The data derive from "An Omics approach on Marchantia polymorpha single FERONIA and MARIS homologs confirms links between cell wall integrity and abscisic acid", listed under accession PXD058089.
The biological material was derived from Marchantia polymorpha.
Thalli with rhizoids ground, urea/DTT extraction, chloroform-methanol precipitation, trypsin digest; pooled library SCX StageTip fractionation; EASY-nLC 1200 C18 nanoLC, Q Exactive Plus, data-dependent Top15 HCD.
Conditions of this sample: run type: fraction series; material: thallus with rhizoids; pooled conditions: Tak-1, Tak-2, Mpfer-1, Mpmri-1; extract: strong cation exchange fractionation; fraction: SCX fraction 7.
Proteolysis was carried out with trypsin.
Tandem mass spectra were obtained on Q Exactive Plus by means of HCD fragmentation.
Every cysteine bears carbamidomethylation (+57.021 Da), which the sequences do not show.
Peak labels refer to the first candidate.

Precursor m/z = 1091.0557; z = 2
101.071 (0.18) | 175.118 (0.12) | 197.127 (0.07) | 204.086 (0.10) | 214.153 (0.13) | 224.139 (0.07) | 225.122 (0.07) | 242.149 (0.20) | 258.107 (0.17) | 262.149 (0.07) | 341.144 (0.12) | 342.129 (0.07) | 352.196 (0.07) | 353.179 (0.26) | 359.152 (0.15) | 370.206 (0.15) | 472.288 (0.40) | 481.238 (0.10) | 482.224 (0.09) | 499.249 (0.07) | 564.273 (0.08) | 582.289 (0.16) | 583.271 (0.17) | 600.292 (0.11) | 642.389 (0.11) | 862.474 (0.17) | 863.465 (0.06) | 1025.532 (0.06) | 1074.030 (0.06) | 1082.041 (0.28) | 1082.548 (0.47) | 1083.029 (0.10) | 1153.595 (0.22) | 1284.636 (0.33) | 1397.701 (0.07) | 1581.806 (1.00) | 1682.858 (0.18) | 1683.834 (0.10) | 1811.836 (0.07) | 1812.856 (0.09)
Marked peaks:
a1	101.071
y1	175.118
a2	214.153
b2-H2O	224.139
b2-NH3	225.122
b2	242.149
internal QE	258.107
y2	262.149
internal QET-H2O	341.144
b3-H2O	352.196
b3-NH3	353.179
internal QET	359.152
b3	370.206
y4	472.288
b4-H2O	481.238
b4-NH3	482.224
b4	499.249
b5-H2O	582.289
b5-NH3	583.271
b5	600.292
y6	642.389
y8	862.474
y9	1025.532
parent-H2O^2+	1082.041
y10	1082.548
y11	1153.595
y12	1284.636
y13	1397.701
y15	1581.806
y16	1682.858
Candidates, best first:
- QLQETPSIMAGYGYGLPISR (99%)
Modified residues: none; From protein: Protein-serine/threonine kinase (Mp_3g24810, A0AAF6B4G9); Residues: 321-340; Taxon: Marchantia polymorpha; Neutral mass: 2180.097 Da; Order not fixed by the main ion series: Q1-L2, P6-S7, G13-Y14, G15-L16, P17-I18